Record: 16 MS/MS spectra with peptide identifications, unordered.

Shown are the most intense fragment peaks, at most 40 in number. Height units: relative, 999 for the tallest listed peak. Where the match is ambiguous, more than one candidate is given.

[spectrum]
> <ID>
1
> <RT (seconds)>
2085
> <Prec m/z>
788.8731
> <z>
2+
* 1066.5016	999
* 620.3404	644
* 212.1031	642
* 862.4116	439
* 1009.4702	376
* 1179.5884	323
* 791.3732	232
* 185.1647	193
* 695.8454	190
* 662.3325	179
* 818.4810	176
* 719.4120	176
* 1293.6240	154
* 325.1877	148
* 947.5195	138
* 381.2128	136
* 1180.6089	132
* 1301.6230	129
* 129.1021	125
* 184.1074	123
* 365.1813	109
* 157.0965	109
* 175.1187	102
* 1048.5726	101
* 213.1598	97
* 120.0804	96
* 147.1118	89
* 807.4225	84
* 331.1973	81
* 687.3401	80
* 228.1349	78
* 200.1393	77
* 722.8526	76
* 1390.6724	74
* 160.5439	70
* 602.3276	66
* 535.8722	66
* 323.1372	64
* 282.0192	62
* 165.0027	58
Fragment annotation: y_1 +R 175.1187; y_5 662.3325; y_6 +E 791.3732; y_7 +A 862.4116; y_8 +F 1009.4702; y_9 +G 1066.5016; y_10 +L 1179.5884; y_11 +N 1293.6240; y_12 +P 1390.6724; y_12^2 695.8454; y_12-NH3^2 687.3401; int(PN-CO) 184.1074; int(NL-CO) 200.1393; int(PN) 212.1031; int(NL) 228.1349; int(PNL) 325.1877; imm(F) 120.0804
Possible peptides: {"GEPNLGFAEMEQVR": "confident"}
Formula: C67H105N19O23S; Calculated monoisotopic mass: 1575.7351 Da; Matched intensity: 59%; Measured neutral mass: 1575.732 Da; Stretches of unproven order: G1-E2, M10-V13

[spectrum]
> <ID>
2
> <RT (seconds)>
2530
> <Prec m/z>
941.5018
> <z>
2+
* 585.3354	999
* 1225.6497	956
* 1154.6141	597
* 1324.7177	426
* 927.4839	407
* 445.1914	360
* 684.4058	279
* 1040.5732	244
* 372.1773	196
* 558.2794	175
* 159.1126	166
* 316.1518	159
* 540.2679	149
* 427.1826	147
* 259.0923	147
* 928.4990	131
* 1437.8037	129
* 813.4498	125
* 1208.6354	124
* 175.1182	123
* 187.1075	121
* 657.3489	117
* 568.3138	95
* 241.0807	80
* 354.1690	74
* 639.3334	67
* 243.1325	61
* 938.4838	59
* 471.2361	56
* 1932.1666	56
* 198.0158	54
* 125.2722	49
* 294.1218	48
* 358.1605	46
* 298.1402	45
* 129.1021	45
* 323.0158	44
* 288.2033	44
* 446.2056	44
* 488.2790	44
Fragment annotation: y_1 +R 175.1182; y_2 +I 288.2033; y_4 +EA 488.2790; y_5 +P 585.3354; y_6 +V 684.4058; y_7 +E 813.4498; y_8 +N 927.4839; y_9 +L 1040.5732; y_10 +N 1154.6141; y_11 +A 1225.6497; y_12 +V 1324.7177; y_13 +L 1437.8037; b_2 +SV 187.1075; b_3 +E 316.1518; b_4 +E 445.1914; b_5 +L 558.2794; b_6 +V 657.3489; y_5-NH3 568.3138; y_11-NH3 1208.6354; b_3-H2O 298.1402; b_4-H2O 427.1826; b_5-H2O 540.2679; b_6-H2O 639.3334; b_9-NH3 938.4838; a_2 159.1126; int(EE-H2O) 241.0807; int(EL) 243.1325; int(EE) 259.0923; int(VEE) 358.1605; int(EEL) 372.1773
Possible peptides: {"SVEELVANLNEVPEAIR": "confident"}
Formula: C81H136N22O29; Calculated monoisotopic mass: 1880.9844 Da; Matched intensity: 92%; Measured neutral mass: 1880.989 Da; Stretches of unproven order: S1-V2, E14-A15

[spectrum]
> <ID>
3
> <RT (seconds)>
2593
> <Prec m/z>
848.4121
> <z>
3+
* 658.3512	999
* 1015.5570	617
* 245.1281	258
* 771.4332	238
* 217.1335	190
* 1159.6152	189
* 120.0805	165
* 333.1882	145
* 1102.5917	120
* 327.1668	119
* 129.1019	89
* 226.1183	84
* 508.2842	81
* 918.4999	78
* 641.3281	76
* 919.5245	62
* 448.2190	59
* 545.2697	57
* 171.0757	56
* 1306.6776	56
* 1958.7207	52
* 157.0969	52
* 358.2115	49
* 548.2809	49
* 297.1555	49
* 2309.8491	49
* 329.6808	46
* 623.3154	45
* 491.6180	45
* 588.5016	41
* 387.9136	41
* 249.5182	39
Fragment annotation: y_3 +ASR 333.1882; y_4 +D 448.2190; y_6 +PL 658.3512; y_6^2 329.6808; y_7 +L 771.4332; y_8 +F 918.4999; y_9 +P 1015.5570; y_9^2 508.2842; y_10 +S 1102.5917; y_11 +G 1159.6152; y_12 +F 1306.6776; b_2 +GV 157.0969; b_7 641.3281; y_2-NH3 245.1281; b_4-H2O 327.1668; b_7-H2O 623.3154; a_2 129.1019; int(PQ) 226.1183; int(PQA) 297.1555; int(PFL) 358.2115; int(PQATF) 545.2697; imm(F) 120.0805
Possible peptides: {"GVTSPQATFSTC[Carbamidomethyl]FGSPFLPLDASR": "fairly confident"}
Formula: C113H171N29O36S; Calculated monoisotopic mass: 2542.2162 Da; Matched intensity: 85%; Measured neutral mass: 2542.214 Da; Stretches of unproven order: G1-V2, T3-A7, T8-C12, P19-L20, A22-R24

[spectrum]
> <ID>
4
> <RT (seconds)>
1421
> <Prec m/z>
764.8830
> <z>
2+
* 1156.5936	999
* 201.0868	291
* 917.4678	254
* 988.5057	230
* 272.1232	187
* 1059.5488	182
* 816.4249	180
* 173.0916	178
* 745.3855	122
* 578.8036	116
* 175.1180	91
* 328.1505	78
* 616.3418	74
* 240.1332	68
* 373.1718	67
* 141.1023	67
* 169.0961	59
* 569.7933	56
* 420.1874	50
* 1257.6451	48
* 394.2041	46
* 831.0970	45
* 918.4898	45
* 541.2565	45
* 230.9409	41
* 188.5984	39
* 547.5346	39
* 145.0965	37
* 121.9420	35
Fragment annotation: y_1 +R 175.1180; y_5 616.3418; y_6 +E 745.3855; y_7 +A 816.4249; y_8 +T 917.4678; y_9 +A 988.5057; y_10 +A 1059.5488; y_11 +P 1156.5936; y_11^2 578.8036; y_12 +T 1257.6451; b_2 +AE 201.0868; b_3 +A 272.1232; b_4 +T 373.1718; b_6 +PA 541.2565; y_11-H2O^2 569.7933; a_2 173.0916; int(PA-CO) 141.1023; int(PA) 169.0961; int(PAA) 240.1332
Possible peptides: {"AEATPAATAEVVNER": "confident"}
Formula: C63H105N19O25; Calculated monoisotopic mass: 1527.7529 Da; Matched intensity: 88%; Measured neutral mass: 1527.751 Da; Stretches of unproven order: A1-E2, V11-E14

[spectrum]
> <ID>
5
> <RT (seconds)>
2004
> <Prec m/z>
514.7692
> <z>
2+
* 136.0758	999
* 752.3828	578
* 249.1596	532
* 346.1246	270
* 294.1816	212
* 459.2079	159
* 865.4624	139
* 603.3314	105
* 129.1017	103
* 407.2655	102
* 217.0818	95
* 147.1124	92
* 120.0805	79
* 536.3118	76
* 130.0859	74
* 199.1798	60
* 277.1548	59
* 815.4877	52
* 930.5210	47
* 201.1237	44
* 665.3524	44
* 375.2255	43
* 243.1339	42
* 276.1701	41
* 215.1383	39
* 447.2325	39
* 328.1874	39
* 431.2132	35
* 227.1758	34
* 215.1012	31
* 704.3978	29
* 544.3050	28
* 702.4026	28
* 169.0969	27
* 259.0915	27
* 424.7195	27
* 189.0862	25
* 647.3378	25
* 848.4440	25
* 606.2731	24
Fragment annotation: y_1 +K 147.1124; y_2 +F 294.1816; y_3 +I 407.2655; y_4 +E 536.3118; y_5 +E 665.3524; y_6 +S 752.3828; y_7 +L 865.4624; b_2 +YL 277.1548; y_1-H2O 129.1017; y_1-NH3 130.0859; y_2-H2O 276.1701; y_5-H2O 647.3378; y_7-NH3 848.4440; y_7-NH3^2 424.7195; a_2 249.1596; int(SE-CO) 189.0862; int(LS) 201.1237; int(EI-CO) 215.1383; int(SE) 217.0818; int(EI) 243.1339; int(EE) 259.0915; int(SEE) 346.1246; int(LSEE) 459.2079; imm(F) 120.0805; imm(Y) 136.0758
Possible peptides: {"YLSEEIFK": "confident"}
Formula: C49H73N9O15; Calculated monoisotopic mass: 1027.5226 Da; Matched intensity: 86%; Measured neutral mass: 1027.524 Da; Stretches of unproven order: none

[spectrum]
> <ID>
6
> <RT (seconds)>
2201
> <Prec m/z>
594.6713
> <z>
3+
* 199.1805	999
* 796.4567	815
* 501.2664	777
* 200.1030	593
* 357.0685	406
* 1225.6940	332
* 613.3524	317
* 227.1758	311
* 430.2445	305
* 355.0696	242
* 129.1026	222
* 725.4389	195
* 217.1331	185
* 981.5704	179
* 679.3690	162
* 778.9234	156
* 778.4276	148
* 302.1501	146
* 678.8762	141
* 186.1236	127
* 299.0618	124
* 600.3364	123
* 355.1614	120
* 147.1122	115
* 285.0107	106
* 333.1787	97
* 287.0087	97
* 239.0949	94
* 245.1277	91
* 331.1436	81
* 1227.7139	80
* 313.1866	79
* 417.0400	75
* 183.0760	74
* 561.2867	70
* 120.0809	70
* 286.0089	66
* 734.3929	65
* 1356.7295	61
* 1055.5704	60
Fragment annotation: y_1 +K 147.1122; y_3 +GE 333.1787; y_5 +PA 501.2664; y_6 +V 600.3364; y_8 +PV 796.4567; y_10 +GK 981.5704; y_12 +PF 1225.6940; y_12^2 613.3524; y_13 +M 1356.7295; y_13^2 678.8762; y_15^2 +AQ 778.4276; b_2 +LI 227.1758; y_1-H2O 129.1026; y_14-NH3^2 734.3929; a_2 199.1805; int(GK) 186.1236; int(AQ) 200.1030; int(PF-CO) 217.1331; int(PF) 245.1277; int(PFG) 302.1501; int(IAQ) 313.1866; int(AQM) 331.1436; int(PAGE) 355.1614; int(PFGK) 430.2445; imm(F) 120.0809; y_15^2+i 778.9234
Possible peptides: {"LIAQMPFGKPVVPAGEK": "confident"}
Formula: C83H136N20O21S; Calculated monoisotopic mass: 1780.9910 Da; Matched intensity: 78%; Measured neutral mass: 1780.992 Da; Stretches of unproven order: A3-Q4, P6-F7, G8-K9, P10-V11, P13-A14, G15-E16

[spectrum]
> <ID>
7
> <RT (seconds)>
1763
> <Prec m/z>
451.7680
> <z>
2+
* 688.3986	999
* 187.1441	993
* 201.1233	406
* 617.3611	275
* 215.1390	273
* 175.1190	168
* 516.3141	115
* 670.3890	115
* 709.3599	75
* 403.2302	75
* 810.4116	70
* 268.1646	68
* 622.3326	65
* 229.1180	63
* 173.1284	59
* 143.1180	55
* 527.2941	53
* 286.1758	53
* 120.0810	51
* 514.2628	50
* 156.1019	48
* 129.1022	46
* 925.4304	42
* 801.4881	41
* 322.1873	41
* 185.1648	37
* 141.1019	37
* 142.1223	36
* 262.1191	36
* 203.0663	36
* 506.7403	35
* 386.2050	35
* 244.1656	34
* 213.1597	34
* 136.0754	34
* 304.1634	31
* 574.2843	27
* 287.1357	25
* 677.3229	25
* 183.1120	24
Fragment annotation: y_1 +R 175.1190; y_2 +E 304.1634; y_3 +V 403.2302; y_4 +L 516.3141; y_5 +T 617.3611; y_6 +A 688.3986; y_7 +L 801.4881; b_2 +TL 215.1390; b_3 +A 286.1758; y_2-NH3 287.1357; y_3-NH3 386.2050; y_6-H2O 670.3890; b_3-H2O 268.1646; a_2 187.1441; int(LV-CO) 185.1648; int(VE-CO) 201.1233; int(LV) 213.1597; int(VE) 229.1180
Possible peptides: {"TLATLVER": "confident"}
Formula: C39H71N11O13; Calculated monoisotopic mass: 901.5233 Da; Matched intensity: 80%; Measured neutral mass: 901.521 Da; Stretches of unproven order: none

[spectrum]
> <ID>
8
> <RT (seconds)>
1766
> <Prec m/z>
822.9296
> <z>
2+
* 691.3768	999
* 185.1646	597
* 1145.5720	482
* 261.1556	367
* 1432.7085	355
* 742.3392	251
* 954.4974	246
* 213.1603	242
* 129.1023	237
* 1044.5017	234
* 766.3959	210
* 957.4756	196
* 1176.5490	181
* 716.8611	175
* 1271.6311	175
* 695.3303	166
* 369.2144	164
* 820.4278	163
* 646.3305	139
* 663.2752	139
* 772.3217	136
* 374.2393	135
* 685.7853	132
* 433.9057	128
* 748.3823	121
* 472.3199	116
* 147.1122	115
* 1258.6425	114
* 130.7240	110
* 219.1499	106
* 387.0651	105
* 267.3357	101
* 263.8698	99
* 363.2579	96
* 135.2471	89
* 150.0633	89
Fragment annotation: y_1 +K 147.1122; y_2 +N 261.1556; y_3 +L 374.2393; y_6 +PGY 691.3768; y_7 +E 820.4278; y_8 +H 957.4756; y_9 +S 1044.5017; y_10 +T 1145.5720; y_11 +I 1258.6425; y_13 +SS 1432.7085; y_13^2 716.8611; y_14^2 +V 766.3959; b_2 +IV 213.1603; b_9 954.4974; b_12 +PGY 1271.6311; y_1-H2O 129.1023; b_4-H2O 369.2144; a_2 185.1646
Possible peptides: {"IVSSITSHEPGYLNK": "confident"}
Formula: C73H117N19O24; Calculated monoisotopic mass: 1643.8519 Da; Matched intensity: 69%; Measured neutral mass: 1643.845 Da; Stretches of unproven order: P10-Y12

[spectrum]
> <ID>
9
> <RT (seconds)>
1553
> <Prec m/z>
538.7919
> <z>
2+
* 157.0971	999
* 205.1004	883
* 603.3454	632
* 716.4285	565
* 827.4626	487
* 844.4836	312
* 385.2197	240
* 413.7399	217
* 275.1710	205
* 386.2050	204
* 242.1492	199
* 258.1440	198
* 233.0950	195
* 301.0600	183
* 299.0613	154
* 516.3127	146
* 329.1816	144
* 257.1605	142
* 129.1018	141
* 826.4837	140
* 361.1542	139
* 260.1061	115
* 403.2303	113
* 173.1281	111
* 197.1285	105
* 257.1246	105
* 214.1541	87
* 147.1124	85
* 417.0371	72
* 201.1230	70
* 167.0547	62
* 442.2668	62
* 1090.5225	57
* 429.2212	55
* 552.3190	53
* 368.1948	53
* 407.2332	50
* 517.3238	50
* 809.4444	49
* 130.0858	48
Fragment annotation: y_1 +K 147.1124; y_2 +Q 275.1710; y_3 +Q 403.2303; y_4 +L 516.3127; y_5 +S 603.3454; y_6 +L 716.4285; y_7 +Q 844.4836; b_2 +TM 233.0950; b_3 +Q 361.1542; y_1-H2O 129.1018; y_1-NH3 130.0858; y_2-H2O 257.1605; y_2-NH3 258.1440; y_3-H2O 385.2197; y_3-NH3 386.2050; y_7-H2O 826.4837; y_7-NH3 827.4626; y_7-H2O^2 413.7399; a_2 205.1004; int(LS-CO) 173.1281; int(LS) 201.1230; int(QL-CO) 214.1541; int(QL) 242.1492; int(QQ) 257.1246; int(MQ) 260.1061; int(QLS) 329.1816; int(QLSL) 442.2668
Possible peptides: {"TMQLSLQQK": "confident"}
Formula: C45H81N13O15S; Calculated monoisotopic mass: 1075.5696 Da; Matched intensity: 76%; Measured neutral mass: 1075.569 Da; Stretches of unproven order: T1-M2

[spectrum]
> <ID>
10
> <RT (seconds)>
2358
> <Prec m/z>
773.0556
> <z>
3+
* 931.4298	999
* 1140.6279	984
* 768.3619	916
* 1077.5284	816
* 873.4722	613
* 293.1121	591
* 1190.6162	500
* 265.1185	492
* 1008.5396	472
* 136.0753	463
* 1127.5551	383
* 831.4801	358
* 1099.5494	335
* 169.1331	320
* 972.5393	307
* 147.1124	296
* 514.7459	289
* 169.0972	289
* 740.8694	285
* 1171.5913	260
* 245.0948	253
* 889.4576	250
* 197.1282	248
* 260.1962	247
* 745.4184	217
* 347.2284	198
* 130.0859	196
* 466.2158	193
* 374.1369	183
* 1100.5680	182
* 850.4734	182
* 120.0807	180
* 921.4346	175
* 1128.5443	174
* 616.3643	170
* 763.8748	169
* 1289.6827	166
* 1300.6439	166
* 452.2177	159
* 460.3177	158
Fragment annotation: y_1 +K 147.1124; y_2 +I 260.1962; y_3 +S 347.2284; y_4 +L 460.3177; y_8 889.4576; y_10 +GM 1077.5284; y_11 +I 1190.6162; y_12 +V 1289.6827; b_7 768.3619; b_8 +Y 931.4298; b_8^2 466.2158; b_9^2 +P 514.7459; b_10 +V 1127.5551; y_1-NH3 130.0859; a_10 1099.5494; int(PV-CO) 169.1331; int(PV) 197.1282; imm(Y) 136.0753
Possible peptides: {"LRPDGNDYPVIGMDNEALSIK": "confident"}
Formula: C100H161N27O34S; Calculated monoisotopic mass: 2316.1420 Da; Matched intensity: 50%; Measured neutral mass: 2316.145 Da; Stretches of unproven order: L1-D7, G12-M13, D14-A17

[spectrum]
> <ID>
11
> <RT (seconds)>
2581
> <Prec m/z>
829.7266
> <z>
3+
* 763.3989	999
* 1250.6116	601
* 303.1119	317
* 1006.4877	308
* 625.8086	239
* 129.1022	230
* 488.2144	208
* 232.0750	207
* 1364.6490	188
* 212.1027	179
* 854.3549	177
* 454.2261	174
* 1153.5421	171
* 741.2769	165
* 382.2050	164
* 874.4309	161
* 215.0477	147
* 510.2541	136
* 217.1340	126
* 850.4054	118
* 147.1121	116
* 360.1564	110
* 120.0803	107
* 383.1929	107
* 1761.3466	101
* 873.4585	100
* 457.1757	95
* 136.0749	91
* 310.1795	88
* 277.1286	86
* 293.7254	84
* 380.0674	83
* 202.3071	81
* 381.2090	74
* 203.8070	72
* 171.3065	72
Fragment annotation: y_1 +K 147.1121; y_2 +Y 310.1795; y_3 +A 381.2090; y_4 +E 510.2541; y_7 +PGV 763.3989; y_7^2 382.2050; y_9 +DQ 1006.4877; y_10 +F 1153.5421; y_11 +P 1250.6116; y_11^2 625.8086; y_12 +N 1364.6490; b_2 +AC[Carbamidomethyl] 232.0750; b_3 +A 303.1119; b_7 741.2769; b_8 +L 854.3549; y_1-H2O 129.1022; y_8-H2O 873.4585; y_8-NH3 874.4309; int(NP) 212.1027; int(PFD) 360.1564; int(PGVE) 383.1929; int(PFDQ) 488.2144; imm(F) 120.0803; imm(Y) 136.0749
Possible peptides: {"AC[Carbamidomethyl]AMSGYLLGVNPFDQPGVEAYK": "confident"}
Formula: C111H167N27O34S2; Calculated monoisotopic mass: 2486.1610 Da; Matched intensity: 81%; Measured neutral mass: 2486.158 Da; Stretches of unproven order: A1-C2, M4-Y7, L9-V11, D15-Q16, P17-V19

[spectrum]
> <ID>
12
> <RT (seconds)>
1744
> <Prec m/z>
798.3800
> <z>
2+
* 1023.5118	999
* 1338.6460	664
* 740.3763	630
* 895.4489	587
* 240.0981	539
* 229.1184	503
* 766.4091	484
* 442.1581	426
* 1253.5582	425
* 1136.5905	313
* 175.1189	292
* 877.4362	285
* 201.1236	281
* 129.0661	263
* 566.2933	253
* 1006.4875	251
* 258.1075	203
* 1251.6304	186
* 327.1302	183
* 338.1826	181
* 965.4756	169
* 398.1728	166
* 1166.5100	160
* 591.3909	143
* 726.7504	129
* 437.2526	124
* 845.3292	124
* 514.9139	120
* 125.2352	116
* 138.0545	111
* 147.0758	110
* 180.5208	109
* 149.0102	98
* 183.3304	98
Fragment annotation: y_1 +R 175.1189; y_2 +Y 338.1826; y_3 +V 437.2526; y_4 +E 566.2933; y_6 +TV 766.4091; y_7 +E 895.4489; y_8 +Q 1023.5118; y_9 +I 1136.5905; y_10 +D 1251.6304; y_11 +S 1338.6460; b_2 +EQ 258.1075; y_7-H2O 877.4362; y_8-NH3 1006.4875; b_2-H2O 240.0981; b_3-H2O 327.1302; b_4-H2O 442.1581; int(TV) 201.1236; int(DI) 229.1184
Possible peptides: {"EQSDIQETVEVYR": "confident"}
Formula: C67H106N18O27; Calculated monoisotopic mass: 1594.7475 Da; Matched intensity: 69%; Measured neutral mass: 1594.745 Da; Stretches of unproven order: E1-Q2, T8-V9

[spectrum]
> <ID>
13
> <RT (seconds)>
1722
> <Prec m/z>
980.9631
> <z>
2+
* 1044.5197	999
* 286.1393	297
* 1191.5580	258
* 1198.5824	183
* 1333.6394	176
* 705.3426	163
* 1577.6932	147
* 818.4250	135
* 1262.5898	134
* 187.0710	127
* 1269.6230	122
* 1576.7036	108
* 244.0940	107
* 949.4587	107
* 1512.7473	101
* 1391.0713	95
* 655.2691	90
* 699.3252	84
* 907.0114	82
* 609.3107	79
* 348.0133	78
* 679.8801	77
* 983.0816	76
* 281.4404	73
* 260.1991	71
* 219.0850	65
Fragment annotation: y_2 +LK 260.1991; y_6 705.3426; y_7 +L 818.4250; y_9 +PE 1044.5197; y_10 +M[Oxidation] 1191.5580; y_11 +A 1262.5898; y_12 +A 1333.6394; y_14 +NE 1576.7036; b_2 +GE 187.0710; b_3 +V 286.1393; b_7 699.3252; y_12-CH4SO 1269.6230; int(NE) 244.0940
Possible peptides: {"GEVVNEAAM[Oxidation]PELSDDQLK": "confident"}
Formula: C81H133N21O33S; Calculated monoisotopic mass: 1959.9095 Da; Matched intensity: 69%; Measured neutral mass: 1959.912 Da; Stretches of unproven order: G1-E2, N5-E6, P10-E11, S13-Q16, L17-K18

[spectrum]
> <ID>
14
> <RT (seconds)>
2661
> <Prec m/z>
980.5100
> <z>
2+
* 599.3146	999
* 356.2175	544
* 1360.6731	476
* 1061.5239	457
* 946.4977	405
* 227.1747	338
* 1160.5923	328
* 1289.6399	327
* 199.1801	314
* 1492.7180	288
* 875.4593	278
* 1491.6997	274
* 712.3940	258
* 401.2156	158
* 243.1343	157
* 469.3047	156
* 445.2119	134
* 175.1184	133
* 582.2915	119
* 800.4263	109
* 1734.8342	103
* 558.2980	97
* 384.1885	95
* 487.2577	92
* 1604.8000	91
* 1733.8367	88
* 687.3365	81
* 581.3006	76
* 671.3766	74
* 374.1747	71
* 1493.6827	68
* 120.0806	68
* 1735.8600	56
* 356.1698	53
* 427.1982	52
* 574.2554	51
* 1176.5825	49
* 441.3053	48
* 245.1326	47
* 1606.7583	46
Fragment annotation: y_1 +R 175.1184; y_3 +PE 401.2156; y_5 +PT 599.3146; y_6 +I 712.3940; y_7 +Y 875.4593; y_8 +A 946.4977; y_9 +D 1061.5239; y_10 +V 1160.5923; y_11 +E 1289.6399; y_12 +A 1360.6731; y_13 +M 1491.6997; y_14 +L 1604.8000; y_15 +E 1733.8367; b_2 +II 227.1747; b_3 +E 356.2175; b_4 +L 469.3047; b_6 +MA 671.3766; b_7 +E 800.4263; y_3-NH3 384.1885; y_5-H2O 581.3006; y_5-NH3 582.2915; a_2 199.1801; a_4 441.3053; int(IE) 243.1343; int(LM) 245.1326; int(ELM) 374.1747; int(ELMA) 445.2119; int(IELM) 487.2577; y_15+i 1734.8342
Possible peptides: {"IIELMAEVDAYIPTPER": "confident"}
Formula: C88H142N20O28S; Calculated monoisotopic mass: 1959.0023 Da; Matched intensity: 88%; Measured neutral mass: 1959.005 Da; Stretches of unproven order: P13-T14, P15-E16

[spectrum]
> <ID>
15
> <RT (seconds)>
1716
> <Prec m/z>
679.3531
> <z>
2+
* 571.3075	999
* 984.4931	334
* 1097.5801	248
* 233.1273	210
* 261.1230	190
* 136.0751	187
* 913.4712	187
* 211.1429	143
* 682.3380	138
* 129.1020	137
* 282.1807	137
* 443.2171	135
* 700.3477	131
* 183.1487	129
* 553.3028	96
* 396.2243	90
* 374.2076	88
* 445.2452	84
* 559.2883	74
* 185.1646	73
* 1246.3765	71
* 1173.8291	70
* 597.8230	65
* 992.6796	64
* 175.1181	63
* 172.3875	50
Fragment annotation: y_5 571.3075; y_6 +E 700.3477; y_8 +NV 913.4712; y_9 +A 984.4931; y_10 +L 1097.5801; y_11^2 +P 597.8230; b_2 +YP 261.1230; b_3 +L 374.2076; b_4 +A 445.2452; b_5 +N 559.2883; y_1-H2O 129.1020; y_5-H2O 553.3028; y_6-H2O 682.3380; a_2 233.1273; int(PL-CO) 183.1487; int(PL) 211.1429; int(PLA) 282.1807; int(PLAN) 396.2243; imm(Y) 136.0751
Possible peptides: {"YPLANVEPPTEK": "confident"}
Formula: C62H96N14O20; Calculated monoisotopic mass: 1356.6925 Da; Matched intensity: 87%; Measured neutral mass: 1356.692 Da; Stretches of unproven order: P8-K12

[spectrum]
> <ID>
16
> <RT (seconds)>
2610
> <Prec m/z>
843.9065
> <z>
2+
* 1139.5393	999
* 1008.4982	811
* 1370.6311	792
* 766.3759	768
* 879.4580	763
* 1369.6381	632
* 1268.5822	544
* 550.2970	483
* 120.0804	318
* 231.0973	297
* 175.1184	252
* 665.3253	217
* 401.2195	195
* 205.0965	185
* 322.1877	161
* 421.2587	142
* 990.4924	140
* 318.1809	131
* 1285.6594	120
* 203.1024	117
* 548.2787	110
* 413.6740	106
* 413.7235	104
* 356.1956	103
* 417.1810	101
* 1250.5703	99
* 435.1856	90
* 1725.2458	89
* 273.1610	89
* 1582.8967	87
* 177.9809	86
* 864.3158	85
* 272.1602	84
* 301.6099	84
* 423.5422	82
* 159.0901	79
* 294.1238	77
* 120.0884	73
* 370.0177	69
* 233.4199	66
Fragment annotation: y_1 +R 175.1184; y_2 +F 322.1877; y_3 +V 421.2587; y_4 +E 550.2970; y_5 +D 665.3253; y_6 +T 766.3759; y_7 +I 879.4580; y_8 +E 1008.4982; y_9 +M 1139.5393; y_10 +E 1268.5822; y_11 +T 1369.6381; b_2 +FG 205.0965; b_3 +I 318.1809; b_5 +TE 548.2787; y_8-H2O 990.4924; y_10-H2O 1250.5703; b_4-H2O 401.2195; int(TE-CO) 203.1024; int(TE) 231.0973; int(GIT) 272.1602; imm(F) 120.0804; y_11+i 1370.6311
Possible peptides: {"FGITEMEITDEVFR": "confident"}
Formula: C75H115N17O25S; Calculated monoisotopic mass: 1685.7971 Da; Matched intensity: 84%; Measured neutral mass: 1685.798 Da; Stretches of unproven order: F1-G2

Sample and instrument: Digestion enzyme: trypsin. Fragmentation by HCD; spectra measured on Q Exactive HF.